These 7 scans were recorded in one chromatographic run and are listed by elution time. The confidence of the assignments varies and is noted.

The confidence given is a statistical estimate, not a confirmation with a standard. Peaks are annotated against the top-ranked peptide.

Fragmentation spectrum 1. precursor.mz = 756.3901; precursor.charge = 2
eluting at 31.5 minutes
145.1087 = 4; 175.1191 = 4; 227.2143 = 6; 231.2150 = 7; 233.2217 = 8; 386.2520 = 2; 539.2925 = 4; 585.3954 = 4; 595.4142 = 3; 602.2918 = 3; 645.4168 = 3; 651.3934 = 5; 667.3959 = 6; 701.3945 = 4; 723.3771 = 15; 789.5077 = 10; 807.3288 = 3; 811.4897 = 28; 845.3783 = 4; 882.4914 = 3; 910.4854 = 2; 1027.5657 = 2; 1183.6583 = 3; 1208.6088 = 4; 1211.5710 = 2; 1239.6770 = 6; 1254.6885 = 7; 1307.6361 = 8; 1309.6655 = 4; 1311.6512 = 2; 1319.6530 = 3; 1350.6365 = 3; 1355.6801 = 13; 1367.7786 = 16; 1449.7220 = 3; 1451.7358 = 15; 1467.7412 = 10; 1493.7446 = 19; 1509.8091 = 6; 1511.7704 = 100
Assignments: 175.1191 y1, 602.2918 y4, 845.3783 y6, 667.3959 b3, 910.4854 b5, 1319.6530 b8-H2O, 882.4914 a5, 1511.7704 precursor, 145.1087 tag ion
Match: [iTRAQ4plex]-LK[iTRAQ4plex]DNEYYTR plus a sodium ion in place of a proton (+21.982 Da), site not determined (40%); alternatively something else (60%)

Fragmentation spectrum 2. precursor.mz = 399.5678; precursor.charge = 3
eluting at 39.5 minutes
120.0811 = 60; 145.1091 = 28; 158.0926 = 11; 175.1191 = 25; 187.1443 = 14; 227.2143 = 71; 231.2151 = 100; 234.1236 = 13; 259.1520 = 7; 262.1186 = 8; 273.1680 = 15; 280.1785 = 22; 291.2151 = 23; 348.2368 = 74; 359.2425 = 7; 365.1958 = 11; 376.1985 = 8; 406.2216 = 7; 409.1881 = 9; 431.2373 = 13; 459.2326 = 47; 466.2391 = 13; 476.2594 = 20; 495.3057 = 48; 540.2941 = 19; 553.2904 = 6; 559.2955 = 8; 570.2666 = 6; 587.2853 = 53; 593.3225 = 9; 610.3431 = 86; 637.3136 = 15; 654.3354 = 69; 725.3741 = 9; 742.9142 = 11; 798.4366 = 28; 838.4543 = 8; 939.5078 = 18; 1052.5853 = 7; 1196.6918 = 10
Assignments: 291.2151 y1, 348.2368 y2, 495.3057 y3, 273.1680 b1, 459.2326 b3, 587.2853 b4, 570.2666 b4-NH3, 431.2373 a3, 559.2955 a4, 120.0811 immonium F, 145.1091 tag ion
Match: [iTRAQ4plex]-QGEQIFGK[iTRAQ4plex] with an M+2 precursor (90%)
Theoretical neutral mass: 1193.6648 Da | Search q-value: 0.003 | Stretches of unproven order: G2-E3

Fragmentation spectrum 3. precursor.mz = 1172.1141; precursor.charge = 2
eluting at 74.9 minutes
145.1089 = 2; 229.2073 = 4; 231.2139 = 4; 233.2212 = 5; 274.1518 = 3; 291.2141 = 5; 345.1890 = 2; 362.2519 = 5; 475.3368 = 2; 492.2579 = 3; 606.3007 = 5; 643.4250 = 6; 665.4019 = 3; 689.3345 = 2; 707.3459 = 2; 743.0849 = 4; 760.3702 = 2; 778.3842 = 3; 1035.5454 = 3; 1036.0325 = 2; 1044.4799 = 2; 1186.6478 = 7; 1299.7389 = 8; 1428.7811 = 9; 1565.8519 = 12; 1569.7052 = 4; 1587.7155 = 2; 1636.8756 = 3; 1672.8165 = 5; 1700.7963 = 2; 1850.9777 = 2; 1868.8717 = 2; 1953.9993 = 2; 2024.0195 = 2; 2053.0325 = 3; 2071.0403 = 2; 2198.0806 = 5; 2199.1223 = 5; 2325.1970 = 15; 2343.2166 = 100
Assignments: no ion series assigned
Match: no confident match

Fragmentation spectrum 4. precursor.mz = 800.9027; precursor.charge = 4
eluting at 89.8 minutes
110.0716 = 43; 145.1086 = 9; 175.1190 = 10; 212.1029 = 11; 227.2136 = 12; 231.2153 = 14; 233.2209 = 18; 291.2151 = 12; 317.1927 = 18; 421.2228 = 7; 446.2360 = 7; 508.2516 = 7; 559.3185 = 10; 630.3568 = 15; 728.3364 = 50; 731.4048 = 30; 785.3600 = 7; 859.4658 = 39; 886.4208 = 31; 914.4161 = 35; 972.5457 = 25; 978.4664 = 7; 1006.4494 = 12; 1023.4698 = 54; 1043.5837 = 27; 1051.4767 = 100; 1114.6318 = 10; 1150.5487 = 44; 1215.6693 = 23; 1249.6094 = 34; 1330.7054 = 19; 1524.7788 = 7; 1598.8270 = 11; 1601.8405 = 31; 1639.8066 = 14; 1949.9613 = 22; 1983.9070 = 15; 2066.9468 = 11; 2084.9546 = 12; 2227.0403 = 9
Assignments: 175.1190 y1, 317.1927 y3, 446.2360 y4, 559.3185 y5, 630.3568 y6, 731.4048 y7, 859.4658 y8, 972.5457 y9, 1043.5837 y10, 1114.6318 y11, 1215.6693 y12, 1330.7054 y13, 1524.7788 y15, 1639.8066 y16, 1949.9613 y19, 421.2228 b2, 508.2516 b3, 728.3364 b5, 914.4161 b6, 1051.4767 b7, 1150.5487 b8, 1249.6094 b9, 1983.9070 b16, 2084.9546 b17, 2227.0403 b19, 2066.9468 b17-H2O, 886.4208 a6, 212.1029 PN internal, 110.0716 immonium H, 145.1086 tag ion
Match: [iTRAQ4plex]-FESYGWHVVPNVN[Deamidated]GHDTAAIQTAIEAAR with an M+2 precursor (90%)
Theoretical neutral mass: 3197.5652 Da | Stretches of unproven order: F1-E2, Y4-G5, P10-V12, G14-H15

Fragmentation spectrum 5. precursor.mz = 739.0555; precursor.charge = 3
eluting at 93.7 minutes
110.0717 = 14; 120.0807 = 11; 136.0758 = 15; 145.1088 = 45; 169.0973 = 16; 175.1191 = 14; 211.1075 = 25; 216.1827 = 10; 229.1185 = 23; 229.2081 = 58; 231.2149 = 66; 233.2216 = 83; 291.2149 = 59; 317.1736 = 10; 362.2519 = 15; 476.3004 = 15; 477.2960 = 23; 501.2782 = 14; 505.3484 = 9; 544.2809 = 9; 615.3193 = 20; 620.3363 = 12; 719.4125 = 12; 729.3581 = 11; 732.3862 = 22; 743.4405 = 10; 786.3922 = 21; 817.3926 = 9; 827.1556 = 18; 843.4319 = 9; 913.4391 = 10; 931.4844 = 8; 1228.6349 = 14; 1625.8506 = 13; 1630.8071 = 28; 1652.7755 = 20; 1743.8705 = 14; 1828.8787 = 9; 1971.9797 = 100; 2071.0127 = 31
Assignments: 291.2149 y1, 477.2960 y2, 719.4125 y4, 1228.6349 y9, 1630.8071 y13, 1743.8705 y14, 1971.9797 y16, 216.1827 a1, 145.1088 tag ion
Match: [iTRAQ4plex]-VPMLSESVSEGTLLEWK[iTRAQ4plex], carrying a sodium ion in place of a proton (+21.982 Da) at an undetermined site (40%); alternatively something else (60%)

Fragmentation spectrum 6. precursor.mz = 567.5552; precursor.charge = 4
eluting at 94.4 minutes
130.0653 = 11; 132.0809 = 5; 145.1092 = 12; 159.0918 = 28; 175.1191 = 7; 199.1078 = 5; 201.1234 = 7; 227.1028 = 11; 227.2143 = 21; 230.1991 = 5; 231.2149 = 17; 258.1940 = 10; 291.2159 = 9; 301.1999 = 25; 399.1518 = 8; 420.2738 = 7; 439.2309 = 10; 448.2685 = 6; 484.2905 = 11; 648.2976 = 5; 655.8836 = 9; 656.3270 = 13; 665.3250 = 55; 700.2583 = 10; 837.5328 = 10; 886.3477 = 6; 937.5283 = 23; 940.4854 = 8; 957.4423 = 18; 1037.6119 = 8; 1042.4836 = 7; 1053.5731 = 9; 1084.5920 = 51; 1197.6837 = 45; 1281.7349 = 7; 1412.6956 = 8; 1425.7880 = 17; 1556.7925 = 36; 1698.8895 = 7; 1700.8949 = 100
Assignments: 175.1191 y1, 439.2309 y3, 665.3250 y5, 937.5283 y6, 1084.5920 y7, 1197.6837 y8, 655.8836 y9++, 1425.7880 y10, 258.1940 b1, 484.2905 b3, 957.4423 b7, 648.2976 y5-NH3, 230.1991 a1, 199.1078 PE-CO internal, 227.1028 PE internal, 399.1518 PEN[Deamidated]G internal, 420.2738 FK[iTRAQ4plex] internal, 700.2583 PEN[Deamidated]GWD internal, 159.0918 immonium W, 145.1092 tag ion
Match: [iTRAQ4plex]-LPEN[Deamidated]GWDLLFK[iTRAQ4plex]PEYTR (95%)
Theoretical neutral mass: 2266.1878 Da | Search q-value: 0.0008 | Stretches of unproven order: P2-E3, N4-W6, P12-E13, Y14-T15

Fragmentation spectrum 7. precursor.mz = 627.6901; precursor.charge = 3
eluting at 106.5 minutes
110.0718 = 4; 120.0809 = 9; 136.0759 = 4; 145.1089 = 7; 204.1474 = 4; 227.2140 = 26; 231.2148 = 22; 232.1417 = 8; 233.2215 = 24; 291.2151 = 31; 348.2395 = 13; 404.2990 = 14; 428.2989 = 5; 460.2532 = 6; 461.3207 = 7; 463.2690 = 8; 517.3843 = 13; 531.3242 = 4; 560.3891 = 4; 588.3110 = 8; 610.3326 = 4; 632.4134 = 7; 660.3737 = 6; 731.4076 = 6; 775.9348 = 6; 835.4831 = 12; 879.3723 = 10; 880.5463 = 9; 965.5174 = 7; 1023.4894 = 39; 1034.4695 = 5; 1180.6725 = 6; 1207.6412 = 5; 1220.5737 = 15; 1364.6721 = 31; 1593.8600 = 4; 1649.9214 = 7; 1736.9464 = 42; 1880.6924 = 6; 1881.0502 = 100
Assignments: 291.2151 y1, 404.2990 y2, 517.3843 y3, 632.4134 y4, 1180.6725 y9, 775.9348 y12++, 1649.9214 y13, 232.1417 b1, 460.2532 b3, 588.3110 b4, 1023.4894 b8, 1364.6721 b11, 204.1474 a1, 1881.0502 precursor, 145.1089 tag ion
Match: [iTRAQ4plex]-SVEQLNADLLDLLK[iTRAQ4plex] and a sodium ion in place of a proton (+21.982 Da), position not fixed by the fragments (90%)

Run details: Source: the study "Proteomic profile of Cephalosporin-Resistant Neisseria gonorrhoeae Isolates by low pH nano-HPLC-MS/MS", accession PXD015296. The analysed material came from Neisseria gonorrhoeae. Sample details: material: cells; medium: GC agar; time: 20 h growth; extract: whole-cell lysate, tryptic peptides; itraq channels: reference strain ATCC 49226 (114) and three cephalosporin-resistant clinical isolates (115, 116, 117). Protease for the digest: trypsin. Acquired on Q Exactive.